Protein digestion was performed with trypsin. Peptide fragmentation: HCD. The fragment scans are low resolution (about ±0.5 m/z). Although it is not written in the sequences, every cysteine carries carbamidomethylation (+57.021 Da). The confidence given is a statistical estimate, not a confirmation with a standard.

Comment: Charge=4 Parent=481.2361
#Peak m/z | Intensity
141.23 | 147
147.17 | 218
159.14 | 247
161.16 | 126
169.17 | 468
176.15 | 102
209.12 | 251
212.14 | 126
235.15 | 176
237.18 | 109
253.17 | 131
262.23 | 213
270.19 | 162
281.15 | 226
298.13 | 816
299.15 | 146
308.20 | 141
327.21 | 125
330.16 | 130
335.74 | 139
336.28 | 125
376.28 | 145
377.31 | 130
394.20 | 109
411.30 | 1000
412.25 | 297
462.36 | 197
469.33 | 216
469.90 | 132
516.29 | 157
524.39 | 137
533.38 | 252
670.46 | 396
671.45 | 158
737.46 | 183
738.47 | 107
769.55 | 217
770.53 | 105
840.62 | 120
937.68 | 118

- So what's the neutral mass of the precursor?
  1920.915 Da, where the mass equals 4 times (m/z − 1.00728).

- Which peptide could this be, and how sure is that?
  CHLPNDFTPAVHASLDK
Conf.: secure, 99%

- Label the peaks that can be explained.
  147.17 y1, 262.23 y2, 270.19 a2, 281.15 y8 3+ or b2-NH3, 298.13 b2, 335.74 y6 2+, 411.30 b3, 412.25 b3 iso1, 462.36 y4, 469.33 y9 2+, 533.38 y5, 670.46 y6, 671.45 y6 iso1, 737.46 b6, 738.47 b6 iso1, 769.55 y7, 770.53 y7 iso1, 840.62 y8, 937.68 y9

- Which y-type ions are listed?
  y1, y2, y4, y5, y6, y7, y8 and y9.